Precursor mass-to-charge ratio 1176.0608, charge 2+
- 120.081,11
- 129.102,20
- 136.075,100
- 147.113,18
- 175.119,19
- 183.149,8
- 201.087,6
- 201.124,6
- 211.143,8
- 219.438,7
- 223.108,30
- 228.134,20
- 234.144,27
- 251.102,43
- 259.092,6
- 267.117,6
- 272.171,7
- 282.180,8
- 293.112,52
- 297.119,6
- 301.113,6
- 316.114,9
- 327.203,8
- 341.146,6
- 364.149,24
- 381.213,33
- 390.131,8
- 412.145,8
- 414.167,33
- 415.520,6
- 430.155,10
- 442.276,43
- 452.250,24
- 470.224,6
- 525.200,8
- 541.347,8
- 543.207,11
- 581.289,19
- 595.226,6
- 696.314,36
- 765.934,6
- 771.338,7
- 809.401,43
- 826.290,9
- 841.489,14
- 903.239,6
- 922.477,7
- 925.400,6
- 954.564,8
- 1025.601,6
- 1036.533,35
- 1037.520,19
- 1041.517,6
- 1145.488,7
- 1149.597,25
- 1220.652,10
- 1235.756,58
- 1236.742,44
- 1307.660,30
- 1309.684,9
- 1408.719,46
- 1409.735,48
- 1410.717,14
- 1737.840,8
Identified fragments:
y1	147.113
y2	234.144
y3	381.213
y4	452.250
y5	581.289
y6	696.314
y7	809.401
y8	922.477
y9	1036.533
y10	1149.597
y11	1220.652
y12	1307.660
y13	1408.719
b2	251.102
b3	414.167
b4	543.207
y1-H2O	129.102
y19-H2O^2	1041.517
b4-H2O	525.200
b7-NH3	826.290
a2	223.108
EA internal	201.087
VT internal	201.124
IN internal	228.134
YE internal	293.112
AND internal	301.113
DEA internal	316.114
YEA internal	364.149
EAND internal	430.155
imm(F)	120.081
imm(Y)	136.075
Peptide: SYYEANDVTSAINIIDEAFSK with an M+1 precursor
Conf.: moderate, 80%
Other candidates: SYYEAN[Deamidated]DVTSAINIIDEAFSK, very low, 5%
The extra dalton could be deamidation or an isotope peak.
Protein: General transcription factor 3C polypeptide 3 (GTF3C3, Q9Y5Q9)
Neutral mass: 2350.107 Da (M+1 peak)

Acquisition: The analysed material came from Homo sapiens. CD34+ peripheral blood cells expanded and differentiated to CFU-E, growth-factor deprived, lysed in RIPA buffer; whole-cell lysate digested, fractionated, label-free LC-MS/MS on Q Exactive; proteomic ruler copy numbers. Sample conditions: strain: primary erythroid progenitor (CFU-E) cells; material: whole cell lysate; clinical group: healthy donor; treatment: unstimulated, growth factor deprived; method: label-free LC-MS/MS, Q Exactive. The digest was prepared with trypsin. Spectra were acquired by HCD fragmentation.